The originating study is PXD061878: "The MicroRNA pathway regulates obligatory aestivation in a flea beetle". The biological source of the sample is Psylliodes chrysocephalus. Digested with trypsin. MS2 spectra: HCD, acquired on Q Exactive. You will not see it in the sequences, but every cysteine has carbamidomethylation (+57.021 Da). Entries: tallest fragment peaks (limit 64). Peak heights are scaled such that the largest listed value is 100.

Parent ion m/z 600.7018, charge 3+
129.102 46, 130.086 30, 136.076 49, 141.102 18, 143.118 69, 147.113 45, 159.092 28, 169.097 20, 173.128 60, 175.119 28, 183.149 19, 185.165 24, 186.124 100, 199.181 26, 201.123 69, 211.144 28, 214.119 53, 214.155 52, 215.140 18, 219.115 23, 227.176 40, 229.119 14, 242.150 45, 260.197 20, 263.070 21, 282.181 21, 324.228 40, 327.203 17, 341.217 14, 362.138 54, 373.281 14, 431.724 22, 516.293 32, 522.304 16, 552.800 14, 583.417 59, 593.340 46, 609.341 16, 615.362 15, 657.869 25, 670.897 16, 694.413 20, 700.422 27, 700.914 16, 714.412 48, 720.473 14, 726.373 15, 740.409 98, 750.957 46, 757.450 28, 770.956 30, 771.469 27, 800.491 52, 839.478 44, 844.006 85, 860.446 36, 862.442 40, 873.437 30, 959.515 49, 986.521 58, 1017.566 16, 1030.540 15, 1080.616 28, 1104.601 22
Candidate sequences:
1. LSVIDRWPIHPLLIK (0.99)
Monoisotopic mass: 1799.0822 Da
Bonds covered: 10 of 14
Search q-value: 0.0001
Protein match: Ferrochelatase (PSYICH_LOCUS4228, A0A9P0G699)
Position in protein: 192-206
Taxon: Psylliodes chrysocephalus
Peak annotations:
| m/z | ion |
|---|---|
| 129.102 | y1-H2O |
| 130.086 | y1-NH3 |
| 147.113 | y1 |
| 159.092 | imm(W) |
| 173.128 | a2 |
| 201.123 | b2 |
| 260.197 | y2 |
| 282.181 | b3-H2O |
| 324.228 | internal-PLL |
| 373.281 | y3 |
| 583.417 | y5 |
| 609.341 | b10(2+) |
| 657.869 | b11(2+) |
| 694.413 | y11(2+) |
| 714.412 | b12(2+) |
| 720.473 | y6 |
| 750.957 | y12(2+) |
| 770.956 | b13(2+) |
| 800.491 | y13(2+) |
| 844.006 | y14(2+) |
| 1080.616 | b9 |